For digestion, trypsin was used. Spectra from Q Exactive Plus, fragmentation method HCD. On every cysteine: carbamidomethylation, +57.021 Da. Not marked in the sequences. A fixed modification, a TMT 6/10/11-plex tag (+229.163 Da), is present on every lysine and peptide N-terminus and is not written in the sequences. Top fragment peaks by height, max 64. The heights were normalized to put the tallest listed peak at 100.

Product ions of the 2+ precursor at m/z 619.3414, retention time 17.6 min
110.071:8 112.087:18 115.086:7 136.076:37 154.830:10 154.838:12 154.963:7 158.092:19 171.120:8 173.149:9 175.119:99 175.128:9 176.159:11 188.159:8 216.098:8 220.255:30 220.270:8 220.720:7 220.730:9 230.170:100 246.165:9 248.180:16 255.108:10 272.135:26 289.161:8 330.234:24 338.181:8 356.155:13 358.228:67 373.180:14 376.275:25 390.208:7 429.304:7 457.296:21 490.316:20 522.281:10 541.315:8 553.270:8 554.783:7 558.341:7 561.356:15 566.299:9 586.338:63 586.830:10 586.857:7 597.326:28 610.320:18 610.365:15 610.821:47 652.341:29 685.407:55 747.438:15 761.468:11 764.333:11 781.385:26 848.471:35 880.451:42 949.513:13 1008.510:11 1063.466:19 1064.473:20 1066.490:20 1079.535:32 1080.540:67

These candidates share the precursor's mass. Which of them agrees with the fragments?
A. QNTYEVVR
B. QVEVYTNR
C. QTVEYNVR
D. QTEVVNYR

The answer is B, QVEVYTNR.

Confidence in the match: 99%
Fragment assignments:
112.087,immonium R-NH3
136.076,immonium Y
158.092,y(1)-NH3
175.119,y(1)
216.098,internal-TN
230.170,tag ion
272.135,y(2)-NH3
289.161,y(2)
330.234,a(1)
358.228,b(1)
373.180,y(3)-NH3
390.208,y(3)
429.304,a(2)
457.296,b(2)
553.270,y(4)
558.341,a(3)
586.338,b(3)
610.821,prec-NH3++
652.341,y(5)
685.407,b(4)
781.385,y(6)
848.471,b(5)
880.451,y(7)
949.513,b(6)